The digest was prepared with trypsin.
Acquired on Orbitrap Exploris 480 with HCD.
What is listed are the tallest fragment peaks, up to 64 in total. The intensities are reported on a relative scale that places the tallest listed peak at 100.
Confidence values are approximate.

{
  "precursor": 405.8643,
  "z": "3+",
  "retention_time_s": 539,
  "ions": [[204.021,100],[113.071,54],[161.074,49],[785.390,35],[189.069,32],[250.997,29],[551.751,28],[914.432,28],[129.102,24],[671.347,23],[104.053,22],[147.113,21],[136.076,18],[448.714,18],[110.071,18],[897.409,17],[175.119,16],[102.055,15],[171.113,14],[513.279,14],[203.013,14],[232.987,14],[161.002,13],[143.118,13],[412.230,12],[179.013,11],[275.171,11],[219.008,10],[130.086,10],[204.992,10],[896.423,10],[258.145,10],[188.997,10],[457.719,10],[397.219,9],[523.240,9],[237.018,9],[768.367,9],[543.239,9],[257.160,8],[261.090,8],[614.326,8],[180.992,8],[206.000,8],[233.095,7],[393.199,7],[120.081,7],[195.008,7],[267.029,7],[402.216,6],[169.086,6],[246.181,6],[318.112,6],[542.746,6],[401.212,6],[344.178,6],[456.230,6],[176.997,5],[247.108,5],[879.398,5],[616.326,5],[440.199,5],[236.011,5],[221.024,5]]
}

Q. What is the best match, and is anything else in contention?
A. IGMENGTTHQK (confident, 99%)

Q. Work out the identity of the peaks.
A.
m/z 147.113: y1
m/z 275.171: y2
m/z 412.230: y3
m/z 513.279: y4
m/z 614.326: y5
m/z 671.347: y6
m/z 785.390: y7
m/z 393.199: y7++
m/z 914.432: y8
m/z 457.719: y8++
m/z 523.240: y9++
m/z 551.751: y10++
m/z 171.113: b2
m/z 129.102: y1-H2O
m/z 130.086: y1-NH3
m/z 257.160: y2-H2O
m/z 258.145: y2-NH3
m/z 768.367: y7-NH3
m/z 896.423: y8-H2O
m/z 897.409: y8-NH3
m/z 448.714: y8-H2O++
m/z 542.746: y10-H2O++
m/z 543.239: y10-NH3++
m/z 143.118: a2
m/z 318.112: internal-GME
m/z 102.055: imm. E
m/z 104.053: imm. M
m/z 110.071: imm. H

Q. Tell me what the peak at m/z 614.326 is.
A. The ion observed at m/z 614.326 is y5. It represents the last 5 residues (TTHQK), charge 1+.

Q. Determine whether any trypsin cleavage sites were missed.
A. None present.